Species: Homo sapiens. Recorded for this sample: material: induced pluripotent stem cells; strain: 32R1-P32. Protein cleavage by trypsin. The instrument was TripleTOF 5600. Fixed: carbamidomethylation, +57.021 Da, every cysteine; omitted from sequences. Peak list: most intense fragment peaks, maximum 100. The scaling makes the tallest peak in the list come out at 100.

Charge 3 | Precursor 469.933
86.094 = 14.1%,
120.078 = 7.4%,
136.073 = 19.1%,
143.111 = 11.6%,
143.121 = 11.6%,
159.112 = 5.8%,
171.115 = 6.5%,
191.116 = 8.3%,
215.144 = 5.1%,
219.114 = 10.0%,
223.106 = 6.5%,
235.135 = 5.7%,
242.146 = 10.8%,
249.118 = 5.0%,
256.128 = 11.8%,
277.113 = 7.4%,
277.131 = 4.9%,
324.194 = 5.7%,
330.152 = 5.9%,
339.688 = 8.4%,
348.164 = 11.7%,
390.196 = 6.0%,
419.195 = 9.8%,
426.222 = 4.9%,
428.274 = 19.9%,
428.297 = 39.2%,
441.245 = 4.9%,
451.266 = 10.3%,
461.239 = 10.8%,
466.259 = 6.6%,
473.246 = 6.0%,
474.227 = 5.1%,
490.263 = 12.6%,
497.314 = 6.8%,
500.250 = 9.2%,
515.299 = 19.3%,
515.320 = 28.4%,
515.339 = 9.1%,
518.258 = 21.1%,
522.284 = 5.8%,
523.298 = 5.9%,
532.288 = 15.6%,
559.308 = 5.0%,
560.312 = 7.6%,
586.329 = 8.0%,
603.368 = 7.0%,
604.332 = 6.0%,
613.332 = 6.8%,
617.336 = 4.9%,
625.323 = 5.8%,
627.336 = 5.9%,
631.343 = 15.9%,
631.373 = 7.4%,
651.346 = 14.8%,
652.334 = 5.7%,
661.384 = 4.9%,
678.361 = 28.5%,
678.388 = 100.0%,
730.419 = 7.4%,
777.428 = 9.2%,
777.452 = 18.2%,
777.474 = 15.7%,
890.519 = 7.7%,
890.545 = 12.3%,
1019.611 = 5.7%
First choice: GLAFELVYSPAIK, 0.99
Calculated monoisotopic mass: 1406.7810 Da
From protein: Ribonuclease P protein subunit p30 (RPP30, P78346)
Location: 149-161
Order taken from the database: G1-L2, F4-E5, S9-K13
Fragment annotation:
- 86.094: imm L/I
- 136.073: imm Y
- 143.121: a2
- 171.115: b2
- 242.146: b3
- 256.128: internal-SPA
- 419.195: internal-YSPA
- 461.239: internal-LAFE
- 497.314: y5-H2O
- 500.250: b5-H2O
- 515.320: y5
- 518.258: b5
- 613.332: b6-H2O
- 631.343: b6
- 678.388: y6
- 730.419: b7
- 777.452: y7
- 890.545: y8